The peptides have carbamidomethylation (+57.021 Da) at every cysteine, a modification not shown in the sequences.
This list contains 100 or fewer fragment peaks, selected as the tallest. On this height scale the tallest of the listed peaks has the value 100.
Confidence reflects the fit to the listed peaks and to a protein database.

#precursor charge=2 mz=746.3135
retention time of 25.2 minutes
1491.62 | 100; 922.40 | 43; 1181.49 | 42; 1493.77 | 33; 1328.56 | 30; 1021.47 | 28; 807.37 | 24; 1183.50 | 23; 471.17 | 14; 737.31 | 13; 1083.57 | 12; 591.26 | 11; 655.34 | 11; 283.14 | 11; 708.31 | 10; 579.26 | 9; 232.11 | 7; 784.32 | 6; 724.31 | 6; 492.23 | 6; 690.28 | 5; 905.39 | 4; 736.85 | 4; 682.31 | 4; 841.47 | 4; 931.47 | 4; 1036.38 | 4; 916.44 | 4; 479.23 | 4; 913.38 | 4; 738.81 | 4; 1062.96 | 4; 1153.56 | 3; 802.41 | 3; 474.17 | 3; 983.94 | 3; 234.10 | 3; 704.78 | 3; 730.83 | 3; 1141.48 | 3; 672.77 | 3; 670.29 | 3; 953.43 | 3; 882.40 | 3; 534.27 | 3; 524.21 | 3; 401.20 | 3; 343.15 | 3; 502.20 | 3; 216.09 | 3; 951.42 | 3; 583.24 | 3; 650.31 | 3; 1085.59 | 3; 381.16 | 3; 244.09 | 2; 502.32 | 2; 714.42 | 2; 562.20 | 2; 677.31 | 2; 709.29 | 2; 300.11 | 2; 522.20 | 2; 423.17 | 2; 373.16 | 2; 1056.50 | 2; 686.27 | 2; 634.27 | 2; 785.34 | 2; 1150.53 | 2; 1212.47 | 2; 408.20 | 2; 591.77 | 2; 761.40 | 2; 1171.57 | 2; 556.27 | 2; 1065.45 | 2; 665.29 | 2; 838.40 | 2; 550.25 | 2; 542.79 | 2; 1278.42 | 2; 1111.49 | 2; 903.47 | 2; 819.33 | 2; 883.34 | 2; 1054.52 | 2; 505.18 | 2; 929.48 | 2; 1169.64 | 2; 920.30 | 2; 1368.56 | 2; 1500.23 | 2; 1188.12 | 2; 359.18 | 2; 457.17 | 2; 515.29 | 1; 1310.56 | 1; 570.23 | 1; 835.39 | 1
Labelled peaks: 283.14: a2 | 471.17: b3 | 492.23: y4 | 570.23: b4 | 579.26: y5 | 591.26: y10²⁺ | 690.28: y6-H2O | 708.31: y6 | 737.31: precursor-H2O²⁺ | 784.32: b6 | 807.37: y7 | 913.38: b7 | 922.40: y8 | 1021.47: y9 | 1181.49: y10 | 1212.47: b10-H2O | 1310.56: y11-H2O | 1328.56: y11 | 1491.62: precursor
Possible peptides:
* YFCVDVESTEDK | firm, 99%
Chemical formula: C64H94N14O25S; Cleavages seen: 8 of 11; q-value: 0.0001; Protein match: glutamine--tRNA ligase (PDIGIT_LOCUS4273, A0A9W4XJX8); Position in protein: 623-634; Organism: Periconia digitata; Observed mass: 1490.612 Da; Residues whose order the peaks leave open: T9-K12

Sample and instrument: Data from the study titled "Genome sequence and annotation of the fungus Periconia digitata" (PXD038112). This sample is of Periconia digitata origin. Sample conditions: strain: Y3 (CNCM I-4278); material: mycelium. Digested with trypsin. Measurements were performed with timsTOF Pro as the instrument.